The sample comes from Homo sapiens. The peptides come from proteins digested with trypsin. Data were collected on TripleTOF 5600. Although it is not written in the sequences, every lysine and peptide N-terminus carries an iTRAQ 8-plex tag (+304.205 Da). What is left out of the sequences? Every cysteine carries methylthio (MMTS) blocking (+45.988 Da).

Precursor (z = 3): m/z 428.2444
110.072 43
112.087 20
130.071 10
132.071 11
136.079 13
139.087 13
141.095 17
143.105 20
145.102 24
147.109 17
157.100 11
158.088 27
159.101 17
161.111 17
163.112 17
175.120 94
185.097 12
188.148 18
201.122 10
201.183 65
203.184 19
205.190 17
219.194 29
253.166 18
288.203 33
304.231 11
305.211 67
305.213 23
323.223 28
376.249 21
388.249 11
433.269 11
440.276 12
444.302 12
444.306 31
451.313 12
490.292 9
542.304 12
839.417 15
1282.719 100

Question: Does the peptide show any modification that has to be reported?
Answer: No, none to report.

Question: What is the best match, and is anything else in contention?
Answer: AGGSFDLRR, 0.99

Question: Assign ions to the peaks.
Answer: {"175.120": "y1", "444.306": "y3", "376.249": "b1", "433.269": "b2", "490.292": "b3", "839.417": "b6", "542.304": "y4-NH3", "1282.719": "parent", "112.087": "imm. R-NH3", "305.211": "intact tag"}

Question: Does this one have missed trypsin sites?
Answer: Yes, 1; the enzyme did not cut after R8.